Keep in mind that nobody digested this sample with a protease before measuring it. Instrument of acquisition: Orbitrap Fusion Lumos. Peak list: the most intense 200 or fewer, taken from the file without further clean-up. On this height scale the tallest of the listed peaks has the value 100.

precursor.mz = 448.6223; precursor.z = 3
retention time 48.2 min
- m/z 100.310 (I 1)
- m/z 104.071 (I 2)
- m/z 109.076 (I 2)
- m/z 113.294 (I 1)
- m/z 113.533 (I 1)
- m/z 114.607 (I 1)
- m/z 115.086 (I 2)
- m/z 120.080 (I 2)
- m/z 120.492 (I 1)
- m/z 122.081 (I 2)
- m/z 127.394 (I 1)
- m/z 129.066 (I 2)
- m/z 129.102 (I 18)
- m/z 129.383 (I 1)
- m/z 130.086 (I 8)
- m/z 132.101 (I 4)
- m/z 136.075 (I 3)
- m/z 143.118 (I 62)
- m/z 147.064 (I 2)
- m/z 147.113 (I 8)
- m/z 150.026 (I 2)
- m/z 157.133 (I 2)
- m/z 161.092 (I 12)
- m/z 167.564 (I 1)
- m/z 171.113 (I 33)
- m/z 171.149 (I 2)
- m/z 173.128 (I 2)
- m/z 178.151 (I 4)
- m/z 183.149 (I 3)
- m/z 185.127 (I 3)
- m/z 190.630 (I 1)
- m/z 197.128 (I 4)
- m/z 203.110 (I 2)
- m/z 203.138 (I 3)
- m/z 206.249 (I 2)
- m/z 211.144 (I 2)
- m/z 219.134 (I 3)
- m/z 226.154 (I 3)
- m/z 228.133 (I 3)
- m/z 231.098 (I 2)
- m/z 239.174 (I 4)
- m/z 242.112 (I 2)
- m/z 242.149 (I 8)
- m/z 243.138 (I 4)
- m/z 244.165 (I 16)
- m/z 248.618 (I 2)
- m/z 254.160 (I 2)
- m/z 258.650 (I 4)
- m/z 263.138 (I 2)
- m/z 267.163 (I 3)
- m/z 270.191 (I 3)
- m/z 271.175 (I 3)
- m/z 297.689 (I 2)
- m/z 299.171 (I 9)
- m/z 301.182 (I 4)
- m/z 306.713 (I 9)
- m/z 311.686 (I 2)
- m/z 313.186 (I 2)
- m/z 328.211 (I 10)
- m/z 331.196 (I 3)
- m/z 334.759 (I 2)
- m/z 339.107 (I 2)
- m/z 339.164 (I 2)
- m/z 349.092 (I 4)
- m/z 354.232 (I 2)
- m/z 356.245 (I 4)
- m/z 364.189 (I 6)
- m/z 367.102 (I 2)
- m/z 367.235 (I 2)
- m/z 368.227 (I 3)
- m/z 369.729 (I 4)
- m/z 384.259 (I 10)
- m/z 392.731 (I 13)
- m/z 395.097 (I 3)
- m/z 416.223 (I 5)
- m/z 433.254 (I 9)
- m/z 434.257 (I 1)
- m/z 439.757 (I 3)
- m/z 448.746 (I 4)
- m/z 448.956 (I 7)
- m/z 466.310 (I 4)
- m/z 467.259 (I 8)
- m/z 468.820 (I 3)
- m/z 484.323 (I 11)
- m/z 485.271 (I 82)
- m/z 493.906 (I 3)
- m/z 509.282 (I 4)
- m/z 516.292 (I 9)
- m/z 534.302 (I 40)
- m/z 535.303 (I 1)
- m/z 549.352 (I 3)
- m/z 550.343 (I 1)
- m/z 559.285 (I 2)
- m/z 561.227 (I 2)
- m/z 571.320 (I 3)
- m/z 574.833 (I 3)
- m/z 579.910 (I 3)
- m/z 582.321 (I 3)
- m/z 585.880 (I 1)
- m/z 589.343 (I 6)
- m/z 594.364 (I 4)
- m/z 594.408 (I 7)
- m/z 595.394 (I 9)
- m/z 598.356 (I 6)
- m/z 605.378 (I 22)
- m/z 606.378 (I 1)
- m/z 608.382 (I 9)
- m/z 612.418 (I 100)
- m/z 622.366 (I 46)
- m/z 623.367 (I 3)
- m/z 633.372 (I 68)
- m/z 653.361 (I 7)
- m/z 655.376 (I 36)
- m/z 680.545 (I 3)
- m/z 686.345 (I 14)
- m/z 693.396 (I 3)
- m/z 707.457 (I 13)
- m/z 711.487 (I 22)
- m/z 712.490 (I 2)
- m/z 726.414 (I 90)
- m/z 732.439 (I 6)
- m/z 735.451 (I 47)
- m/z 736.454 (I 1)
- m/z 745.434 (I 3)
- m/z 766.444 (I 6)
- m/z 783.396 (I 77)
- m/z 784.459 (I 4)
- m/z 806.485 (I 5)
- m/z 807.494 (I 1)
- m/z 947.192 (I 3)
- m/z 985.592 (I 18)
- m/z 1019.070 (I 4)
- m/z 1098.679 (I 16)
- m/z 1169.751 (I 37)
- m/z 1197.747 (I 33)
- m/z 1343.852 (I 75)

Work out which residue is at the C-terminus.
Residue: lysine (K).

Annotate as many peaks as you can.
- y1, 147.113
- y5, 612.418
- y5^2+, 306.713
- y6, 711.487
- y6^2+, 356.245
- b2, 270.191
- b3, 433.254
- b4, 534.302
- b5, 633.372
- b6, 732.439
- b8, 985.592
- b9, 1098.679
- b10, 1197.747
- y1-H2O, 129.102
- y1-NH3, 130.086
- y5-NH3, 595.394
- b4-H2O, 516.292
- b4-H2O^2+, 258.650
- a5, 605.378
- a10, 1169.751
- precursor, 1343.852
- internal YTV, 364.189
- internal VPRL, 466.310
- Imm-Y, 136.075
- b3 isotope, 434.257
- b4 isotope, 535.303
- a5 isotope, 606.378
- y6 isotope, 712.490

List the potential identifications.
RLYTVVPRLVK 0.99

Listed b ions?
b2, b3, b4, b5, b6, b8, b9 and b10.